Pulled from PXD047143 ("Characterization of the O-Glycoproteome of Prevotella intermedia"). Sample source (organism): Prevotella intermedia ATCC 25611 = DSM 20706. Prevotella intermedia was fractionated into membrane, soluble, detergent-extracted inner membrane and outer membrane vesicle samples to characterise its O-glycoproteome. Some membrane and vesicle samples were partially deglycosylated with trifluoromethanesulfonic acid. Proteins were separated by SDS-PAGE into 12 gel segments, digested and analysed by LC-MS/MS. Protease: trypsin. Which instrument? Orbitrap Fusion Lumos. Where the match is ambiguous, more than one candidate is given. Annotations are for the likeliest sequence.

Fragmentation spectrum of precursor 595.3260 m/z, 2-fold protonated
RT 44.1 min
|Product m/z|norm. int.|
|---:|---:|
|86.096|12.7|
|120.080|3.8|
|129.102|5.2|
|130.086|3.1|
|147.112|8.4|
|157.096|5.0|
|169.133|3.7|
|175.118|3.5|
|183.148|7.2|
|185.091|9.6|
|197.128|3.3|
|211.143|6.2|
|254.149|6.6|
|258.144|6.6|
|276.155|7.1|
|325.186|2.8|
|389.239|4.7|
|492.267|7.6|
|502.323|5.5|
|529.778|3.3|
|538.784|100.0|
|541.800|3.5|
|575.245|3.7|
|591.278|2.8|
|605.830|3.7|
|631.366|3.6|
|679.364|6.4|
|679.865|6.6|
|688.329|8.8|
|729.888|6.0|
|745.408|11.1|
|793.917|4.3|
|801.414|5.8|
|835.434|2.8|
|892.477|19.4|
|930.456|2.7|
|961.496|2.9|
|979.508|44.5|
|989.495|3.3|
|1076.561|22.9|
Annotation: y1 +K 147.11 | y2 +E 276.16 | y3 +I 389.24 | y4 +L 502.32 | y5 +E 631.37 | y6 +N 745.41 | y7 +F 892.48 | y8 +S 979.51 | y9 +P 1076.56 | y9 2+ 538.78 | b2 +IP 211.14 | b6 688.33 | b7 +L 801.41 | y1-H2O 129.10 | y1-NH3 130.09 | y2-H2O 258.14 | y8-H2O 961.50 | y9-H2O 2+ 529.78 | a2 183.15 | int. PS-CO 157.10 | int. PS 185.09 | int. PSFNE 575.25 | Imm-L/I 86.10 | Imm-F 120.08
Best hit: IPSFNELIEK - very high
Modified residues: none
Precursor error: -1.3 ppm
Explained intensity: 82%
Backbone bonds with an ion: 9 of 9
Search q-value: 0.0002
Precursor neutral mass: 1188.637 Da
Peptide ends: one end was not made by the enzyme
Order taken from the database: none